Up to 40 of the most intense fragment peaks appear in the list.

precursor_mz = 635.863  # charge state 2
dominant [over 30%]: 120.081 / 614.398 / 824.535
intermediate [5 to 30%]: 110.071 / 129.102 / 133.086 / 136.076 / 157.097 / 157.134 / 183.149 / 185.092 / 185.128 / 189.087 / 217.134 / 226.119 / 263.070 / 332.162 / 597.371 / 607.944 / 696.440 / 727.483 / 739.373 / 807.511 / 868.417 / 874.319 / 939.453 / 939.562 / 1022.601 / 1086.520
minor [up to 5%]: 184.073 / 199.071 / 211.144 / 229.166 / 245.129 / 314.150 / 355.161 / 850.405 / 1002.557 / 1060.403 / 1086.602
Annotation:
- y1-H2O, 129.102
- a2, 157.134
- internal PL-CO, 183.149
- b2, 185.128
- internal PL, 211.144
- internal M[Oxidation]D, 263.070
- b3-H2O, 314.150
- b3, 332.162
- y5-NH3, 597.371
- y5, 614.398
- y6, 727.483
- y7-NH3, 807.511
- y7, 824.535
- y8, 939.562
- y9-CH4SO, 1022.601
- y9, 1086.602
ID: AIM[Oxidation]DPLPLRTK, high, 99%
Mods: oxidation on M3; Elemental formula: C56H99N15O16S; Theoretical neutral mass: 1269.7115 Da; Matched intensity: 49%; Backbone bonds with an ion: 5 of 10; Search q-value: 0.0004; Species: Homo sapiens

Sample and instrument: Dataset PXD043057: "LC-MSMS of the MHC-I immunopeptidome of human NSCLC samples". Derived from Homo sapiens. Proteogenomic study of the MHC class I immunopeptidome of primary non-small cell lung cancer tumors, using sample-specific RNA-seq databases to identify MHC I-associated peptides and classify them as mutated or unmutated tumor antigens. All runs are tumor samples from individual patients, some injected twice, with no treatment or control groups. Experimental condition: material: lung tumor tissue; clinical group: non-small cell lung carcinoma; extract: MHC class I immunoprecipitation (W6/32), eluted peptides. Protease treatment was omitted before the peptides were measured. The mass spectrometer was orbitrap.